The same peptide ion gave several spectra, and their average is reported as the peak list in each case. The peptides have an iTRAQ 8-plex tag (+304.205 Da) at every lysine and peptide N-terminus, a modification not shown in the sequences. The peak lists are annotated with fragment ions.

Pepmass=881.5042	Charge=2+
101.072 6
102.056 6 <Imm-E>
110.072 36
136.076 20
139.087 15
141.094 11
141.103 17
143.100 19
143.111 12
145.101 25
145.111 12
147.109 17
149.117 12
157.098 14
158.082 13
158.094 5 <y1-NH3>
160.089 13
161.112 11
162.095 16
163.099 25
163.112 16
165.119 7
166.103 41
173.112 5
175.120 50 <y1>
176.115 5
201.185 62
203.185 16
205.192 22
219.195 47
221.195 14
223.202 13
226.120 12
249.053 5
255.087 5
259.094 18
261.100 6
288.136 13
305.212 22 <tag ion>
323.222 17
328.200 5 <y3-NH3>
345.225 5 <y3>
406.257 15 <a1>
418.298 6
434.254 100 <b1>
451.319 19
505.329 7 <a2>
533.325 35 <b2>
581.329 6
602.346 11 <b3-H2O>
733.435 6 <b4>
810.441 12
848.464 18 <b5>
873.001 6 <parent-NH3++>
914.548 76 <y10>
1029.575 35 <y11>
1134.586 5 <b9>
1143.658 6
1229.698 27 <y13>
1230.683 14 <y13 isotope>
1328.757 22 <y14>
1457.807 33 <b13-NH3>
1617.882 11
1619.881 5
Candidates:
1. EVSLN[Deamidated]SGAAVLAGLR	99%
Modifications: deamidation on N5; Chemical formula: C69[13C]7H132N21[15N]O25; Theoretical neutral mass: 1760.9939 Da; Matched intensity: 43%; Protein match: D-alanine--D-alanine ligase B (ddlB, P07862); Protein positions: 17-31; Taxon: Escherichia coli; Residues whose order the peaks leave open: S3-L4, S6-A9, V10-A12, G13-L14

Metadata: Sample source (organism): Escherichia coli. Fragmentation by HCD.